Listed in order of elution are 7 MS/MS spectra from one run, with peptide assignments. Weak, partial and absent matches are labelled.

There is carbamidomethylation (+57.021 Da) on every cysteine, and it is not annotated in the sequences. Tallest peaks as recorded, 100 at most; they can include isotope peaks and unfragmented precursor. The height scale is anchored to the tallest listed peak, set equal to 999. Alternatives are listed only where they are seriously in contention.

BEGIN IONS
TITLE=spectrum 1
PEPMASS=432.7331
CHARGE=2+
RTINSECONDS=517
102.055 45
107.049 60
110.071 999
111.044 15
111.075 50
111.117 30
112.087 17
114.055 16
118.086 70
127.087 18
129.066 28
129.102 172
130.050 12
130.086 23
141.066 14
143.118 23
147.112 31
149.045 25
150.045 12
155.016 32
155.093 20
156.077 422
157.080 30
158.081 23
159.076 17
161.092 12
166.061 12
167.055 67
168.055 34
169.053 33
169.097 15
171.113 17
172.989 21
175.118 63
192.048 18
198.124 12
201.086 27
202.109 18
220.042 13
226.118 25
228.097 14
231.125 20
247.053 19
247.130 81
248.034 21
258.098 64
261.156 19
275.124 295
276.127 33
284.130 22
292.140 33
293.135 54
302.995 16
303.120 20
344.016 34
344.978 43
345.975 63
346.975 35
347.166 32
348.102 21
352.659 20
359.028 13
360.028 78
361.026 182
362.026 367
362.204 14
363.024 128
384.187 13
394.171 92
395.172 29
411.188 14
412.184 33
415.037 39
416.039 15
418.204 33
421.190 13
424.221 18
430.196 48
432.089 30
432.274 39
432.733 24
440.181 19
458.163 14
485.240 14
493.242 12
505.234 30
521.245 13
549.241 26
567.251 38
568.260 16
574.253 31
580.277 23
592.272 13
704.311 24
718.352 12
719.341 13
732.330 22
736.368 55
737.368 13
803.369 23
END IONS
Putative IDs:
1) KGVSMTNK - strong, 90%
Molecular formula: C35H65N11O12S | Monoisotopic mass: 863.4535 Da | Cleavages seen: 6 of 7 | Precursor neutral mass: 863.452 Da
Peak labels: y1-H2O 129.10, y1-NH3 130.09, y1 147.11, b2-NH3 169.10, y4++ 247.13, y2 261.16, y3 362.20, precursor-NH3++ 424.22, precursor++ 432.73, y4 493.24, y5 580.28, b7 718.35, y7-NH3 719.34, y7 736.37, y7 iso1 737.37

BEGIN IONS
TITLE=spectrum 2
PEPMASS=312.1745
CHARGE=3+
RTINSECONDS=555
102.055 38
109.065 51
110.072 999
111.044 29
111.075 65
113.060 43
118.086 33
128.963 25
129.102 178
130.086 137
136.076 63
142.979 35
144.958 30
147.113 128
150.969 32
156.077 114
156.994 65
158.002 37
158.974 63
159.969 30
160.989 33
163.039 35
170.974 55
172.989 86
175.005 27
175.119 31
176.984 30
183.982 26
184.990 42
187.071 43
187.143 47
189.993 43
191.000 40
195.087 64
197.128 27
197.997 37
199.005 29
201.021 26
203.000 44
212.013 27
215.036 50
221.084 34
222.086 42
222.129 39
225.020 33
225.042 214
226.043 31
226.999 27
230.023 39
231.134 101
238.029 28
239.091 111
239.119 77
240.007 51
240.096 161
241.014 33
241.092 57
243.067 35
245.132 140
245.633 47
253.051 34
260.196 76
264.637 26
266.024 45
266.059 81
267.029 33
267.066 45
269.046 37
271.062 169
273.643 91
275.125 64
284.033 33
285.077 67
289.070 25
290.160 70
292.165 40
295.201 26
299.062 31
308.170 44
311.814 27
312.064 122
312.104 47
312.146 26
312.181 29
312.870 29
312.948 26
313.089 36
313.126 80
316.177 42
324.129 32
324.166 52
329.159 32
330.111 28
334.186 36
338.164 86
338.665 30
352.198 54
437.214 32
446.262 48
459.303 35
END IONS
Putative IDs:
1) HTIHGEIK - strong, 95%
Molecular formula: C41H67N13O12 | Monoisotopic mass: 933.5032 Da | Cleavages seen: 5 of 7 | Protein's organism: Arabidopsis thaliana | Precursor neutral mass: 933.502 Da
Peak labels: E immonium 102.06, H immonium 110.07, H immonium iso1 111.08, y1-H2O 129.10, y1-NH3 130.09, y1 147.11, b4++ 245.13, b4++ iso1 245.63, y2 260.20, b5-H2O++ 264.64, b5++ 273.64, y5++ 292.17, internal IHG 308.17, internal HGE 324.13, b6-H2O++ 329.16, b3-H2O 334.19, b6++ 338.16, b6++ iso1 338.67, b3 352.20, internal IHGE 437.21, y4 446.26

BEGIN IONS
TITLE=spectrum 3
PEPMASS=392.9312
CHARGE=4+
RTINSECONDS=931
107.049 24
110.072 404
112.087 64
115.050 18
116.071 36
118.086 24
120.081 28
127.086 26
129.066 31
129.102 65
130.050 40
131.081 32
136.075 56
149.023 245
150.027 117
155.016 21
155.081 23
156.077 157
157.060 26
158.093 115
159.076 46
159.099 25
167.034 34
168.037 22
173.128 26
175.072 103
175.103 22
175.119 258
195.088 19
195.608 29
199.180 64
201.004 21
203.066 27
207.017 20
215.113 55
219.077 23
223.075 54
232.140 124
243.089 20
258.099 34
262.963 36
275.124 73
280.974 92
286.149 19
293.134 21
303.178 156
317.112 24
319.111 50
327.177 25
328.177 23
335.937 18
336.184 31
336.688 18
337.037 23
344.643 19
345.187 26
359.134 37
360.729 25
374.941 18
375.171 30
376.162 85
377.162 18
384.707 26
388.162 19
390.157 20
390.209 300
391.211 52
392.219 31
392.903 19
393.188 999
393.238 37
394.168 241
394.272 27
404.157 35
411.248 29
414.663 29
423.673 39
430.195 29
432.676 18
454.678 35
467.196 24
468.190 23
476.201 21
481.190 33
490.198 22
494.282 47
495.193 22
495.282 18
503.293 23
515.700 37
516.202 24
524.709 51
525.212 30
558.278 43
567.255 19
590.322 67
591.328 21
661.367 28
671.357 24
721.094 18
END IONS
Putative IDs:
1) DSDGHGTHTASISAGR - very strong, 99%
Molecular formula: C61H97N23O26 | Monoisotopic mass: 1567.6975 Da | Cleavages seen: 9 of 15 | Precursor neutral mass: 1567.696 Da
Peak labels: H immonium 110.07, R-NH3 immonium 112.09, internal AG 129.07, internal GT-CO 131.08, y1-NH3 158.09, internal GT 159.08, a2 175.07, y1 175.12, internal GH 195.09, y4++ 195.61, b2 203.07, y2-NH3 215.11, y2 232.14, y3-NH3 286.15, y3 303.18, y4 390.21, y4 iso1 391.21, b8++ 404.16, b9++ 454.68, b10-H2O++ 481.19, b10++ 490.20, y5 503.29, b11-H2O++ 524.71, b11-H2O++ iso1 525.21, y6 590.32, y6 iso1 591.33, y7 661.37

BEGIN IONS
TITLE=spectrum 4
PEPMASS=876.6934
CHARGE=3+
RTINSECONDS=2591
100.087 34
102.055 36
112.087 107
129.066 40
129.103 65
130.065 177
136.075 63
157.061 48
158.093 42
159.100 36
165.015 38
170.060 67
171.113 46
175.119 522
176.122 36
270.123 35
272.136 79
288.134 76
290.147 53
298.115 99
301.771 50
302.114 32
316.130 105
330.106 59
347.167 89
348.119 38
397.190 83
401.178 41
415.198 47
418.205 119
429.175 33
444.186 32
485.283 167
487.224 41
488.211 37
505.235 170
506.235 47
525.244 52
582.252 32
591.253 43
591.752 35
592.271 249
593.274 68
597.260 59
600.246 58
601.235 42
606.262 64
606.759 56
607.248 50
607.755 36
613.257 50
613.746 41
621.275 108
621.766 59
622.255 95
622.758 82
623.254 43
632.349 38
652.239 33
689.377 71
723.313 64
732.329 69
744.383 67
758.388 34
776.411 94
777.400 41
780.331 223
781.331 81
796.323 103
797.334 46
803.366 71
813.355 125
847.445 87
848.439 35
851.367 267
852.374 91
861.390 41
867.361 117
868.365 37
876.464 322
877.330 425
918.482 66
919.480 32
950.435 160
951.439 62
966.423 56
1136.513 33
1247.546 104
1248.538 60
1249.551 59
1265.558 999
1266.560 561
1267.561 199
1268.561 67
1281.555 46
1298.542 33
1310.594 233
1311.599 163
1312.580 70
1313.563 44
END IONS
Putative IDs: unknown
Precursor neutral mass: 2627.058 Da

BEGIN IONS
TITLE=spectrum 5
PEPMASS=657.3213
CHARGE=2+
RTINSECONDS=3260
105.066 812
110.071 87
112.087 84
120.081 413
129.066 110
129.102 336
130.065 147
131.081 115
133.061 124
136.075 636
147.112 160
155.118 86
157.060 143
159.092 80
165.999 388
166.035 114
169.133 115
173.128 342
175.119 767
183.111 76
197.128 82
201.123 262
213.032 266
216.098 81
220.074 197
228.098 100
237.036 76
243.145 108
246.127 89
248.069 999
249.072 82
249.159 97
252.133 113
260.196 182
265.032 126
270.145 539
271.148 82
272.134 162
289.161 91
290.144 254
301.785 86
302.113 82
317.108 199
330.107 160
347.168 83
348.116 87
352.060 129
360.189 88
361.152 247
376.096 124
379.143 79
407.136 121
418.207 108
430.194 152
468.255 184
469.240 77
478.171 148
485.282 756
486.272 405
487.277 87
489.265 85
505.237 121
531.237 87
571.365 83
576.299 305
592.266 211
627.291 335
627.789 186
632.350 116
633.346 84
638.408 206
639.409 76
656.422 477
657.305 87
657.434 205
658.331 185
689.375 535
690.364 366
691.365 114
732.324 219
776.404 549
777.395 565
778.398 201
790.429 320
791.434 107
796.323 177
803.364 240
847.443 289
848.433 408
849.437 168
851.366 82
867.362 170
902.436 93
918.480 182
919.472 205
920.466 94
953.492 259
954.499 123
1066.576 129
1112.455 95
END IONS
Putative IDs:
1) SCLYTISNDIK - very strong, 99%
Molecular formula: C56H92N14O20S | Monoisotopic mass: 1312.6333 Da | Cleavages seen: 8 of 10 | Protein's organism: Arabidopsis thaliana | Precursor neutral mass: 1312.628 Da
Peak labels: y1-H2O 129.10, Y immonium 136.08, y1 147.11, a2 220.07, b2 248.07, b2 iso1 249.07, y2 260.20, internal SND 317.11, b3 361.15, internal ISND 430.19, y4 489.27, y5 576.30, y6 689.38, y7 790.43, y7 iso1 791.43, y8 953.49, y8 iso1 954.50, y9 1066.58

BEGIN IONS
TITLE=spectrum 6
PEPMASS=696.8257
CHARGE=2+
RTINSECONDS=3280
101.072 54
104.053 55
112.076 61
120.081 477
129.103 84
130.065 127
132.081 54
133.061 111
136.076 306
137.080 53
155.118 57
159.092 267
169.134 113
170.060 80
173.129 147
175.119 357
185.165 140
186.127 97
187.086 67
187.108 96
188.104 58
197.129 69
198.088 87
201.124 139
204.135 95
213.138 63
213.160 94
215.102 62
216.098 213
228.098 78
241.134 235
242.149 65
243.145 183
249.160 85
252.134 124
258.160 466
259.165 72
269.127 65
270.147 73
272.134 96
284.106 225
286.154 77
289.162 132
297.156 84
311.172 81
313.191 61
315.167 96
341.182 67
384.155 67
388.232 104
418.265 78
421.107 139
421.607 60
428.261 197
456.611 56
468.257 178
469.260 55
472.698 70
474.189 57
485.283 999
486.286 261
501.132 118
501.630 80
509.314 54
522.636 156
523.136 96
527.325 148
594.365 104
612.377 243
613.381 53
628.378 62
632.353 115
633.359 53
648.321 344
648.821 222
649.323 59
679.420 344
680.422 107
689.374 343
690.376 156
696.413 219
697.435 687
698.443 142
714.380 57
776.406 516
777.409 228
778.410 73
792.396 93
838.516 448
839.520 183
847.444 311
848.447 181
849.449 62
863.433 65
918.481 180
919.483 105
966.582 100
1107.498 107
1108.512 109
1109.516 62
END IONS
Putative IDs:
1) WVDEAGGMETLGK - strong, 90%
Molecular formula: C60H93N15O21S | Monoisotopic mass: 1391.6391 Da | Cleavages seen: 5 of 12 | Precursor neutral mass: 1391.637 Da
Peak labels: M immonium 104.05, y1-H2O 129.10, W immonium 159.09, y2-NH3 187.11, y2 204.14, a2 258.16, a2 iso1 259.17, b2 286.15, y4 418.27, y8 792.40, y9 863.43, y11 1107.50

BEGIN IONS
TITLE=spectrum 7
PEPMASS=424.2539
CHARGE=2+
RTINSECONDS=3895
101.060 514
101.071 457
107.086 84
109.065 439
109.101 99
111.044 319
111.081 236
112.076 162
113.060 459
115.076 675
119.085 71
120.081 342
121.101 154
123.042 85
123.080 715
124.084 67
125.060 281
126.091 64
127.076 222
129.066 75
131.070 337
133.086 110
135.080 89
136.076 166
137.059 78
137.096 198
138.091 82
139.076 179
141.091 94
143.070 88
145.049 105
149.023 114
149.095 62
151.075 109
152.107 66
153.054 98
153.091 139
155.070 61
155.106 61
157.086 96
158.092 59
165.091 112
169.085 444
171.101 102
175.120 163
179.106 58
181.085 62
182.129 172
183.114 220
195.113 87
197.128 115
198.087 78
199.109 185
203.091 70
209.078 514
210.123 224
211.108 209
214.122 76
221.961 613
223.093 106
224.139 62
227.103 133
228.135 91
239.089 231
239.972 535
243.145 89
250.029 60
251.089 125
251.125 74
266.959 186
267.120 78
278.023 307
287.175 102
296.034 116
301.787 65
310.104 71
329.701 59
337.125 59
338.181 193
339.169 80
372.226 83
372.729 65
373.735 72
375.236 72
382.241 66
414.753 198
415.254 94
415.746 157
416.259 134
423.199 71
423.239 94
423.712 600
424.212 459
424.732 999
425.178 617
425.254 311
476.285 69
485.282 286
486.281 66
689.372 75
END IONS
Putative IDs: not identified
Precursor neutral mass: 846.493 Da

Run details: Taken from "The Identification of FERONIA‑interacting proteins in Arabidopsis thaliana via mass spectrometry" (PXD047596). The origin of the sample is Arabidopsis thaliana. The study aims to identify proteins that interact with the receptor-like kinase FERONIA in Arabidopsis thaliana. Proteins were immunoprecipitated from FER-GFP transgenic plants and compared with a GFP control pull-down by mass spectrometry. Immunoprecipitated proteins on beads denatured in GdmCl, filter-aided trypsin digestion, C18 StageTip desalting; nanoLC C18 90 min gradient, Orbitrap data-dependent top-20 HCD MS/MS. The digest was prepared with trypsin. Acquisition details: instrument Q Exactive HF-X, fragmentation HCD.